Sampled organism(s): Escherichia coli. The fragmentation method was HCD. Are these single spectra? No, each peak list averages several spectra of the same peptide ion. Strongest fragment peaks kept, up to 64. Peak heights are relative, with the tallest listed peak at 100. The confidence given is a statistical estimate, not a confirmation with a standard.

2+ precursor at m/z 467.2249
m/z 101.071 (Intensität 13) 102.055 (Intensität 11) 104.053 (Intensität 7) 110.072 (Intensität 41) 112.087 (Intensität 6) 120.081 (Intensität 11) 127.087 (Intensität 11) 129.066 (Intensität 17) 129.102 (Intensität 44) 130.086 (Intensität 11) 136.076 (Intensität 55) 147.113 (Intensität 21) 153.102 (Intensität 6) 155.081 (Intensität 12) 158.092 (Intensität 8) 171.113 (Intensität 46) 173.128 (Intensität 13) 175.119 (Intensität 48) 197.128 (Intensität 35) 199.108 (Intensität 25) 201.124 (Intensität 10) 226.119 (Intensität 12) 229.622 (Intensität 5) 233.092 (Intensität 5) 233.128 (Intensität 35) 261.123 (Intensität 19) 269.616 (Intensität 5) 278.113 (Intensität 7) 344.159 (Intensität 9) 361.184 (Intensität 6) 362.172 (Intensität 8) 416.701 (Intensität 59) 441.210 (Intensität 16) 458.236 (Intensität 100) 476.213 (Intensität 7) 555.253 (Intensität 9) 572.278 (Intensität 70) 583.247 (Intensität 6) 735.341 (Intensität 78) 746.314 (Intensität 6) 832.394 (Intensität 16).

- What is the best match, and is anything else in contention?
  TPYNPGER 99%

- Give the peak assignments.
  102.055: Imm-E
112.087: Imm-R-NH3
127.087: int(PG-CO)
136.076: Imm-Y
155.081: int(PG)
158.092: y1-NH3
171.113: a2
175.119: y1
199.108: b2
229.622: y4++
233.128: int(PY-CO)
261.123: int(PY)
278.113: int(YN)
344.159: b3-H2O
361.184: y3
362.172: b3
416.701: y7++
441.210: y4-NH3
458.236: y4
476.213: b4
555.253: b5-H2O
572.278: y5
735.341: y6
832.394: y7

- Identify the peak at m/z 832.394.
  m/z 832.394 corresponds to y7, i.e. the last 7 residues (PYNPGER), charge 1+.

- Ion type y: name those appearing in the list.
  y1, y3, y4, y5, y6 and y7.